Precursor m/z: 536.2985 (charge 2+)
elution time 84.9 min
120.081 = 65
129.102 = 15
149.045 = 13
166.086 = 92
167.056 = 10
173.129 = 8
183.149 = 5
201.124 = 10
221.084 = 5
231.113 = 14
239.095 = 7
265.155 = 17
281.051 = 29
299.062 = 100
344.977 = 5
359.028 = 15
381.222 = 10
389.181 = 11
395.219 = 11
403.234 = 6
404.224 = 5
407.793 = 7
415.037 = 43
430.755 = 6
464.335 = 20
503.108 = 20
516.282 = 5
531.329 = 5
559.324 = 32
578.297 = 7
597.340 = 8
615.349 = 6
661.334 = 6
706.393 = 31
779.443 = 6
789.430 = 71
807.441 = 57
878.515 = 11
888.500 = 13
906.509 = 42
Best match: KYGPIFTVF
P(correct): 0.99
Molecular formula: C55H78N10O12 | Monoisotopic mass: 1070.5801 Da | Bonds covered: 4 of 8 | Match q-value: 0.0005 | Species: Homo sapiens | Stretches of unproven order: K1-I5
Peaks accounted for:
mz,ion
166.086,y1
789.430,b7-H2O
120.081,imm F
807.441,b7
906.509,b8
559.324,b5
706.393,b6
265.155,y2
888.500,b8-H2O
395.219,b7-H2O²⁺
878.515,a8
201.124,internal TV
173.129,internal TV-CO
779.443,a7
531.329,a5
404.224,b7²⁺

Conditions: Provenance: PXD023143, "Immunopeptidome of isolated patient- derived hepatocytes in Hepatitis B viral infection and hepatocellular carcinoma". Origin (species): Homo sapiens. The analysis was done without digesting the sample with a protease. Mass spectrometer: Orbitrap Fusion Lumos. Fragmentation method: HCD.